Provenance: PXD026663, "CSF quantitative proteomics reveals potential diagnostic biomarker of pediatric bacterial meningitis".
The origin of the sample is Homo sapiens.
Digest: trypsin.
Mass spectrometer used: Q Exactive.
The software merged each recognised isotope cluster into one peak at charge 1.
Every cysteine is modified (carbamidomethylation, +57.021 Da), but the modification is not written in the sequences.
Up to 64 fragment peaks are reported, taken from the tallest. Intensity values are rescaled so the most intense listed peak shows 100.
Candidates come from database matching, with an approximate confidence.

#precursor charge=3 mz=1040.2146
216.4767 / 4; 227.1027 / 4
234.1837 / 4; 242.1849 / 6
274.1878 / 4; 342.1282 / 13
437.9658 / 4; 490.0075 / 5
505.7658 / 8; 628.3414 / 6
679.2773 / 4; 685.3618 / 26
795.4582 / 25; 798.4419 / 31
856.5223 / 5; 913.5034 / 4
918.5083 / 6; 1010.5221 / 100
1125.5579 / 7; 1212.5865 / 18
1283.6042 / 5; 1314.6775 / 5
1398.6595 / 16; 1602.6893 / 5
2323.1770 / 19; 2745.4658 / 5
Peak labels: 274.1878 y2, 628.3414 y6, 685.3618 y7, 798.4419 y8, 1010.5221 y10, 505.7658 y10^2+, 1125.5579 y11, 1212.5865 y12, 1283.6042 y13, 1398.6595 y14, 242.1849 b2, 795.4582 b7, 918.5083 b17^2+, 227.1027 int PE, 342.1282 int PED
Shortlist:
1. LKVPEDLPPGTVLTFLDASDPDLGPAGEVR (prob. 90%)
Theoretical neutral mass: 3117.6234 Da
Mass error: -0.5 ppm
Cleavages seen: 11 of 29
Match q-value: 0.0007
Protein: Protocadherin Fat 2 (FAT2, Q9NYQ8)
Location: 932-961
Species: Homo sapiens
Observed mass: 3117.622 Da